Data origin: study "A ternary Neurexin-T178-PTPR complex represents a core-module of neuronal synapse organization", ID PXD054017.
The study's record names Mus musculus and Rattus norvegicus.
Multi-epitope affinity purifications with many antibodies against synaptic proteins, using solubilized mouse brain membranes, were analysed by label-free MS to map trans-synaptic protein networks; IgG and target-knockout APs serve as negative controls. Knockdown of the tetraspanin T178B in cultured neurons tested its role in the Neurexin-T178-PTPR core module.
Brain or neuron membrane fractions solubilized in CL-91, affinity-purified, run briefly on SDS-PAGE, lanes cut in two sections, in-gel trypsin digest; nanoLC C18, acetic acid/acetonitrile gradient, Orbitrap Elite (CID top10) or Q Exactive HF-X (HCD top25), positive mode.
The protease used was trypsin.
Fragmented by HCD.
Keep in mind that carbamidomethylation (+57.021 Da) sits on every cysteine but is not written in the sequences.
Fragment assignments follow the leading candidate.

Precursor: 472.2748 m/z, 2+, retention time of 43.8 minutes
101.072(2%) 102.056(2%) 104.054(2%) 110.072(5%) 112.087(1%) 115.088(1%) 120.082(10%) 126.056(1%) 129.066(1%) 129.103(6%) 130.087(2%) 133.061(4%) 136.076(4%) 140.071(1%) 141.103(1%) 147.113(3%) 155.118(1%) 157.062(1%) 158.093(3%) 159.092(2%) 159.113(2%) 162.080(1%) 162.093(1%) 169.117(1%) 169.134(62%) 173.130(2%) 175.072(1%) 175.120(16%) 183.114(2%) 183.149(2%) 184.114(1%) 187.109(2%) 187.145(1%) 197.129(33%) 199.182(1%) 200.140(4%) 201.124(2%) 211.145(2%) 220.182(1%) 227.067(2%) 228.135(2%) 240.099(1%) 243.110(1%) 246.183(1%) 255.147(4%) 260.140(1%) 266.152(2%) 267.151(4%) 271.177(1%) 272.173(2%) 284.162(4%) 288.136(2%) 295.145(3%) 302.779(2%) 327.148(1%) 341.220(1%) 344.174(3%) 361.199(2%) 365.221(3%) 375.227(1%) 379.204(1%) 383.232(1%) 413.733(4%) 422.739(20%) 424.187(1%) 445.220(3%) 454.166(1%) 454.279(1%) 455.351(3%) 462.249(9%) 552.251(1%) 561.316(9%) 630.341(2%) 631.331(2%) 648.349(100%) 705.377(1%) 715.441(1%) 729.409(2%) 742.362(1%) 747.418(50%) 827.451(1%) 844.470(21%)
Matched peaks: 175.120 is y1 +R | 361.199 is y2 +W | 462.249 is y3 +T | 561.316 is y4 +V | 648.349 is y5 +S | 747.418 is y6 +V | 844.470 is y7 +P | 422.739 is y7²⁺ | 197.129 is b2 +VP | 383.232 is b4 +VS | 158.093 is y1-NH3 | 344.174 is y2-NH3 | 445.220 is y3-NH3 | 630.341 is y5-H2O | 729.409 is y6-H2O | 827.451 is y7-NH3 | 413.733 is y7-H2O²⁺ | 365.221 is b4-H2O | 169.134 is a2 | 159.113 is int VS-CO | 173.130 is int VT-CO | 183.114 is int VT-H2O | 187.109 is int VS | 201.124 is int VT | 260.140 is int TW-CO | 266.152 is int PVS-H2O | 284.162 is int PVS | 288.136 is int TW | 112.087 is imm R-NH3 | 159.092 is imm W
Likeliest peptide: VPVSVTWR
Certainty: confident
Other possibilities: none close
Chemical formula: C44H70N12O11; Mass error: +6.7 ppm; Order not shown by the fragments: none